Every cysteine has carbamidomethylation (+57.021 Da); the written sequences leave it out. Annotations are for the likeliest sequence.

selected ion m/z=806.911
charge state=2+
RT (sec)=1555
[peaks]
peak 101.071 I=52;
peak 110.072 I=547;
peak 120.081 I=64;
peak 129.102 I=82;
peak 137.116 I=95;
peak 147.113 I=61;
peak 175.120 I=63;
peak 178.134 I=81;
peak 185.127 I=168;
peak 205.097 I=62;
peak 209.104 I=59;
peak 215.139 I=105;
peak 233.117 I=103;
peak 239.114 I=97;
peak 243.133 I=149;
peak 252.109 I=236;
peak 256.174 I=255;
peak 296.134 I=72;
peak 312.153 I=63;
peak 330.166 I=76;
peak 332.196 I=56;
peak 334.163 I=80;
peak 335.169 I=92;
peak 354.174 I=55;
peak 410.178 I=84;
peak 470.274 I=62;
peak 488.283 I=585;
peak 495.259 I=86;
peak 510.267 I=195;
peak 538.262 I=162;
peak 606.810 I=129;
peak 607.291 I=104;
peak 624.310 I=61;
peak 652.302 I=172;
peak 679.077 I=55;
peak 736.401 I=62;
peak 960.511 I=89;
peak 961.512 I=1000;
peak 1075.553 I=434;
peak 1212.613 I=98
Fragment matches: {"185.127": "y1", "332.196": "y2", "495.259": "y3", "736.401": "y5", "961.512": "y7", "1075.553": "y8", "1212.613": "y9", "606.810": "y9++", "243.133": "b2", "330.166": "b3", "538.262": "b5", "652.302": "b6", "312.153": "b3-H2O", "215.139": "a2", "510.267": "a5", "624.310": "a6", "209.104": "internal AH", "252.109": "internal HN", "296.134": "internal SAH", "354.174": "internal PQQ", "410.178": "internal SAHN", "101.071": "imm Q", "110.072": "imm H", "120.081": "imm F"}
Top candidate: LESAHNPQQIYFR(+10) [almost certain, 99%]
Chemical formula: C66[13C]6H107N17[15N]4O21
Matched intensity: 68%
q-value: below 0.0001
Source protein: Cytosolic carboxypeptidase 1 (AGTPBP1, Q9UPW5)
Protein positions: 862-874
Protein's organism: Homo sapiens

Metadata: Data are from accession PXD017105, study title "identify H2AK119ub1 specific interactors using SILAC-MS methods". Source organism: Homo sapiens. The sample: strain: HEK293T; material: nuclear extract pull-down; extract: mononucleosome pull-down, in-gel digest; bait: H2AK119ub1 mononucleosome and unmodified H2A mononucleosome mixed. Protease: trypsin. MS/MS on Q Exactive, fragmentation by HCD.